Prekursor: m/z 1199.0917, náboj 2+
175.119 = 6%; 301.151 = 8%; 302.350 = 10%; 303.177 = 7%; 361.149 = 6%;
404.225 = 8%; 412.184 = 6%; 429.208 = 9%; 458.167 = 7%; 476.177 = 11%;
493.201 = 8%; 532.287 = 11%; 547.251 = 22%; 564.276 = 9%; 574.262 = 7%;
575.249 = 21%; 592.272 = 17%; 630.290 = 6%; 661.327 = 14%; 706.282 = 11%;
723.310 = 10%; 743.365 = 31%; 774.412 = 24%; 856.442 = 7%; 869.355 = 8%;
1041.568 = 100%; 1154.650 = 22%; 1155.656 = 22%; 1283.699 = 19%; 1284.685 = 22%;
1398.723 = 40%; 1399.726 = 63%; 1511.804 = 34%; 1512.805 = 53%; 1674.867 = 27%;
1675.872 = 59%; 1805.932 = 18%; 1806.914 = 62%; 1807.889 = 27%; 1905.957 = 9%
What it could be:
#1 YGASNVMYIDELPAVLEQTAGR [0.99]
Modifications: none
Theoretical neutral mass: 2396.1682 Da
Cleavages seen: 14 of 21
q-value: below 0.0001
Measured neutral mass: 2396.169 Da
Order taken from the database: Y1-N5, P13-V15, A20-G21
Peak assignments: y1 = 175.119, int SNV = 301.151, y3 = 303.177, b4-H2O = 361.149, y4 = 404.225, b5-NH3 = 476.177, b5 = 493.201, y5 = 532.287, a6 = 564.276, b6-H2O = 574.262, b6-NH3 = 575.249, b6 = 592.272, y6 = 661.327, b7-NH3 = 706.282, b7 = 723.310, y7 = 774.412, y8-NH3 = 856.442, b8-NH3 = 869.355, y10 = 1041.568, y11 = 1154.650, y11 iso1 = 1155.656, y12 = 1283.699, y13 = 1398.723, y13 iso1 = 1399.726, y14 = 1511.804, y14 iso1 = 1512.805, y15 = 1674.867, y16 = 1805.932

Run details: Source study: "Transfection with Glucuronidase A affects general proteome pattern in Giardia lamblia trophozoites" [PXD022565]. Source organism: Giardia duodenalis assemblage B. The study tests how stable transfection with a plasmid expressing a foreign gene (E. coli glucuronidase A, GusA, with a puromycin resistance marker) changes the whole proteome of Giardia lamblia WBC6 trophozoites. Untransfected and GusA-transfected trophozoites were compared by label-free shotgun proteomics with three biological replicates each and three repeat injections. Sample details: strain: WBC6; material: trophozoites; genotype: wild type (untransfected); medium: modified TYI-S-33. The protease here was trypsin. Spectra were acquired by HCD fragmentation; the instrument was Q Exactive HF.